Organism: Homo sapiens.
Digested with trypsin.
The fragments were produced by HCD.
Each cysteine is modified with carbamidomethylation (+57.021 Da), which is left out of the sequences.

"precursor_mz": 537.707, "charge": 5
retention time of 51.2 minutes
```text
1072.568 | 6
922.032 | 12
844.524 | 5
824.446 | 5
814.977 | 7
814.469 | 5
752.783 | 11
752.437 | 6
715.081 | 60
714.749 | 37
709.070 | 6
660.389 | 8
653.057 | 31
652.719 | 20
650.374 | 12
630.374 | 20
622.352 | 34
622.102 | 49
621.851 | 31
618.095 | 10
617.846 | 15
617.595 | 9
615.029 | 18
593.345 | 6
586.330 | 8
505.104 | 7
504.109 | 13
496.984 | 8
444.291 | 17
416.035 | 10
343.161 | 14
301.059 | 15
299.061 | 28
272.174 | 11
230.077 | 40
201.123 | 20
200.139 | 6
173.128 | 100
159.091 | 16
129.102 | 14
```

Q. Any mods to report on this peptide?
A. No, none to report.

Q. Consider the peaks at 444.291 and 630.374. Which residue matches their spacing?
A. The observed gap, 186.083, agrees with the residue mass of tryptophan (W), 186.079.

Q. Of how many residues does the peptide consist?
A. 23 residues.

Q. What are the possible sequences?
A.
1. SLDNIWISKSLKKVFTGHWAVVR	0.99

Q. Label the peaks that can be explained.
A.
immonium W	159.09
a2	173.13
b2	201.12
internal DN	230.08
internal LDN	343.16
y4	444.29
y10^2	586.33
y16^3	615.03
y5	630.37
y11^2	650.37
y17^3	652.72
y17^3 isotope	653.06
y18^3	714.75
y18^3 isotope	715.08
y19^3	752.44
y14^2	814.47
y14^2 isotope	814.98
y7	824.45
y16^2	922.03
y9	1072.57

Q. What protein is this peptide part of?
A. Endonuclease/exonuclease/phosphatase family domain-containing protein 1 (EEPD1, Q7L9B9), residues 488 to 510.

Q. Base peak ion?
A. m/z 173.128 represents a2, namely the first 2 residues (SL), charge 1+, minus CO.

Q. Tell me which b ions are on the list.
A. b2.

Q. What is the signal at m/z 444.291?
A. The annotation at m/z 444.291 is y4, which stands for the last 4 residues (AVVR), charge 1+.